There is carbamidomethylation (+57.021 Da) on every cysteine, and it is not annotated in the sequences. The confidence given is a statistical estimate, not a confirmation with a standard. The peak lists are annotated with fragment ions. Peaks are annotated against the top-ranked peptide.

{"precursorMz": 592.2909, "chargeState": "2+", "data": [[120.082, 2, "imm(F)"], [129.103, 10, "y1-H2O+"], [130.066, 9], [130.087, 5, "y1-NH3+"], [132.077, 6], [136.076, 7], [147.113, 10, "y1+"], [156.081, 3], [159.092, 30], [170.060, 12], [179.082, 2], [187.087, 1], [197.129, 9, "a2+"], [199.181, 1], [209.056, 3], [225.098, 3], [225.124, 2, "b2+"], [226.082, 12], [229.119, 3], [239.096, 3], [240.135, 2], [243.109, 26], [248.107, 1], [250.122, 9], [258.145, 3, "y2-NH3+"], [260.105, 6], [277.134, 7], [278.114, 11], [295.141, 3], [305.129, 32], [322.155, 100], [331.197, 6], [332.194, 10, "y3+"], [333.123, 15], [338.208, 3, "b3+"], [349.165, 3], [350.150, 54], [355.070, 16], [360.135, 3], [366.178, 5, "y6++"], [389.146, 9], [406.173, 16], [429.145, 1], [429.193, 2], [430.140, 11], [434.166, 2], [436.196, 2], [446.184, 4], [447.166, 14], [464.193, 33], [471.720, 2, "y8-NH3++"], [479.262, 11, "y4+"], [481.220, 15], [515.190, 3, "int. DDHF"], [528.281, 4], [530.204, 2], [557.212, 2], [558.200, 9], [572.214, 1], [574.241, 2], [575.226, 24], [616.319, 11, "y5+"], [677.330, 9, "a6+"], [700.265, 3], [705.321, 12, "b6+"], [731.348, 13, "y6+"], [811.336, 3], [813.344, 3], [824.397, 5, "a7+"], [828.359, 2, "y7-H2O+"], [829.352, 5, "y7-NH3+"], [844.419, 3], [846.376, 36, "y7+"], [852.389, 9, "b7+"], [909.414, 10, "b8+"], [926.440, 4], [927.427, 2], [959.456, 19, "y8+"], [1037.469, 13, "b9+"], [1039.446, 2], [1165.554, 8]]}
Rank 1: (pyro)-QLLDDHFGQK (very strong)
Modified residues: cyclisation to pyroglutamate on the N-terminus
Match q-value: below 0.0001
Organism: Trichoplusia ni
Neutral mass: 1182.567 Da

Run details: The study covers Spodoptera frugiperda and Trichoplusia ni. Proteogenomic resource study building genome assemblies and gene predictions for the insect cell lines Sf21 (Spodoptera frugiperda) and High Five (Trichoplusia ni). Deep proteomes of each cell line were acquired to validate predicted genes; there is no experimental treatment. The sample: strain: High Five; material: cells; extract: tryptic peptides, high pH reversed-phase prefractionated; method: MaxQuant Andromeda peak list, HCD FTMS. The proteins had been digested by trypsin. Charge deconvolution was applied to those fragments whose charge was readable.